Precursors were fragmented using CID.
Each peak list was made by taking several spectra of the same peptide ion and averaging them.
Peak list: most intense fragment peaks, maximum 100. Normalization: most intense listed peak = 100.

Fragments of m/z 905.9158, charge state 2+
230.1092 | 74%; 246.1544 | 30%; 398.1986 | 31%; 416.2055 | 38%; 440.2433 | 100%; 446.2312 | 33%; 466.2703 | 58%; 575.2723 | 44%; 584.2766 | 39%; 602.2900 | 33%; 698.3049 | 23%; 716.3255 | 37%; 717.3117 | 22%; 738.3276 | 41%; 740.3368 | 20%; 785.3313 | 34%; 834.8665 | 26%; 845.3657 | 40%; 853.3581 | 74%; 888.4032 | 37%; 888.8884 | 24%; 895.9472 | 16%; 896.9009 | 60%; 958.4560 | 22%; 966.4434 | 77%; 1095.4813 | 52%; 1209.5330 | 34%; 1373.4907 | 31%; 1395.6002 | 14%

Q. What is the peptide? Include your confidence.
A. {"AAVSSWNELDYEAEAR": "99%"}

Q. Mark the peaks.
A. 246.1544 -> y2; 398.1986 -> b5-H2O; 416.2055 -> b5; 446.2312 -> y4; 575.2723 -> y5; 584.2766 -> b6-H2O; 602.2900 -> b6; 698.3049 -> y11^2+; 716.3255 -> b7; 738.3276 -> y6; 785.3313 -> y13^2+; 834.8665 -> y14^2+; 845.3657 -> b8; 853.3581 -> y7; 896.9009 -> parent-H2O^2+; 958.4560 -> b9; 966.4434 -> y8; 1095.4813 -> y9; 1209.5330 -> y10; 1395.6002 -> y11

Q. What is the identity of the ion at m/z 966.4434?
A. The peak at m/z 966.4434 belongs to y8, i.e. the last 8 residues (LDYEAEAR), charge 1+.